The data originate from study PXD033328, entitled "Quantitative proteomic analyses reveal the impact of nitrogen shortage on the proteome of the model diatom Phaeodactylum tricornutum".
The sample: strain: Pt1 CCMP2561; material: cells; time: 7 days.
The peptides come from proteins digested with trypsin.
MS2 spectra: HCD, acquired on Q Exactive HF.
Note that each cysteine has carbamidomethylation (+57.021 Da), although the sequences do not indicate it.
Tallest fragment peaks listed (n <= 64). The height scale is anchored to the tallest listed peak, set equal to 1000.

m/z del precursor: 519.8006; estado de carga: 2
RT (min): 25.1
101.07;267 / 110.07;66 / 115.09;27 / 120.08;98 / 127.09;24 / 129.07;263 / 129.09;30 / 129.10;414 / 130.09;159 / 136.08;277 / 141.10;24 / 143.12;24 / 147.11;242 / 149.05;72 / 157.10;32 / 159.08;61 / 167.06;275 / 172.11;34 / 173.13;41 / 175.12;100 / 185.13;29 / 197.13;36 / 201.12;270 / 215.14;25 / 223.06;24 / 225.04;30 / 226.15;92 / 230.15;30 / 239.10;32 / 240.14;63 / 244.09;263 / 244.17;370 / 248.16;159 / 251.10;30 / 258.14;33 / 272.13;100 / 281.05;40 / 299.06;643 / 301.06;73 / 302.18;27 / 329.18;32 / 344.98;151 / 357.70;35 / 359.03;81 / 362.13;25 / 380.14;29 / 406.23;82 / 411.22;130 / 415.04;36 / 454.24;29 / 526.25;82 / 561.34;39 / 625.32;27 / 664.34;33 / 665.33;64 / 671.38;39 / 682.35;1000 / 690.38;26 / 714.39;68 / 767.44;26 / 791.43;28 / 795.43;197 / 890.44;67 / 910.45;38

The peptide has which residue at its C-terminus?
Lysine [K].

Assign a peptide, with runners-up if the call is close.
RPAELDLPK (99%)

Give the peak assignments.
147.11 y1, 244.17 y2, 357.70 y6++, 454.24 b4, 682.35 b6, 795.43 b7, 129.10 y1-H2O, 130.09 y1-NH3, 226.15 y2-H2O, 767.44 y7-H2O, 664.34 b6-H2O, 665.33 b6-NH3
Another precursor seems to contribute: GADLGVDYTK [z=2] - 129.07 b2, 244.09 b3, 248.16 y2, 411.22 y3, 526.25 y4, 625.32 y5, 910.45 y8